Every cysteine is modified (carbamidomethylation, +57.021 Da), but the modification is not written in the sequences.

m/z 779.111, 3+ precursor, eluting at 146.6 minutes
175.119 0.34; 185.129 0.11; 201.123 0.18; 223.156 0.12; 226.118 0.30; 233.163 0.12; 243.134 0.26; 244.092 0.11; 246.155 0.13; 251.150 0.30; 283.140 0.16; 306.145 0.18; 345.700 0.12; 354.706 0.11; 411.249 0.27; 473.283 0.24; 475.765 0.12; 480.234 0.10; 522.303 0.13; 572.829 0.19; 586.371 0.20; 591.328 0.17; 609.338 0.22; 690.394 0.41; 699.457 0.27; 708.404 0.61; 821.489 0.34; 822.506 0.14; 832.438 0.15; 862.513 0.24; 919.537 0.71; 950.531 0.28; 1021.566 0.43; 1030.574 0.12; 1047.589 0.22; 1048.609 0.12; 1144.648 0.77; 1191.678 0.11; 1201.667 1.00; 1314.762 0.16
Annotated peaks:
- 1201.667: y11
- 1144.648: y10
- 919.537: y8
- 708.404: b7
- 1021.566: b10
- 690.394: b7-18
- 821.489: b8
- 175.119: y1
- 251.150: b2
- 226.118: int. PQ
- 950.531: b9
- 699.457: y6
- 411.249: b8^2
- 243.134: int. LE
- 473.283: y4
- 862.513: y7
- 609.338: b6
- 1047.589: y9
- 586.371: y5
- 572.829: y10^2
- 201.123: int. IS
- 591.328: b6-18
- 283.140: int. GPQ
- 1314.762: y12
- 522.303: b5
- 246.155: y2
- 1030.574: y9-17
- 345.700: b7-18^2
- 475.765: b9^2
- 223.156: a2
- 354.706: b7^2
- 185.129: int. AL
- 1191.678: b12
Peptide: HLISASVLEALGPQGYLINIAR
P(correct): 0.99
Modifications: none
Formula: C106H175N29O30
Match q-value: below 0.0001
From protein: 2-oxo-carboxylic acid reductase (Glyoxalate reductase) (2-ketoaldonate reductase) (gyaR, Q1LCJ3)
Position in protein: 210-231
Protein's organism: Cupriavidus metallidurans

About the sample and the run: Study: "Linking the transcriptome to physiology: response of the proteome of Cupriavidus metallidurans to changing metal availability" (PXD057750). Sample source (organism): Cupriavidus metallidurans CH34. Experimental condition: medium: Tris-buffered mineral salt medium with sodium gluconate. Cleavage enzyme: trypsin. Run on Orbitrap Exploris 480, fragmented with HCD.